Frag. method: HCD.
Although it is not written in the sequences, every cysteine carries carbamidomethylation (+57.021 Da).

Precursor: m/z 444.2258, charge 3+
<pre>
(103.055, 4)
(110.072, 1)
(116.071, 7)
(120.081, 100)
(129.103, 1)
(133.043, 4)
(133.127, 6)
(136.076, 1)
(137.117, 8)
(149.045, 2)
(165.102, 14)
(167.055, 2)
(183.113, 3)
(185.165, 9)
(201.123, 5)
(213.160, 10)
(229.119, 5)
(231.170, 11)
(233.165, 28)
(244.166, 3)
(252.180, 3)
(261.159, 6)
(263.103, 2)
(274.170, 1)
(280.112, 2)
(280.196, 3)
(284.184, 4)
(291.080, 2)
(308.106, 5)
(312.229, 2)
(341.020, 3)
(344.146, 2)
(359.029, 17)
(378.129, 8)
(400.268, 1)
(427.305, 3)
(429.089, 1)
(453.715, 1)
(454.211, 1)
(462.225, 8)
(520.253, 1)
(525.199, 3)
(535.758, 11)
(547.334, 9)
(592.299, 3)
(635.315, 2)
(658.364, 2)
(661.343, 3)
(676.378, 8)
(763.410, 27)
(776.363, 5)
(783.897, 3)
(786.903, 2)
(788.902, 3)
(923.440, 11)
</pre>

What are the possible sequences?
1) FLFCSEFRPK, probability 99%

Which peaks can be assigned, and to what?
- Imm-F, 120.08
- y1-H2O, 129.10
- Imm-C(cam), 133.04
- a2, 233.17
- y2, 244.17
- b2, 261.16
- y4++, 274.17
- int FC-CO, 280.11
- int FC, 308.11
- y3, 400.27
- y7-NH3++, 453.72
- y7++, 462.23
- int SEFR, 520.25
- y8++, 535.76
- y4, 547.33
- y9++, 592.30
- y5-H2O, 658.36
- y5, 676.38
- y6, 763.41
- y7, 923.44

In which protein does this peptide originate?
High mobility group protein B3 (HMGB3, O15347), residues 101 to 110.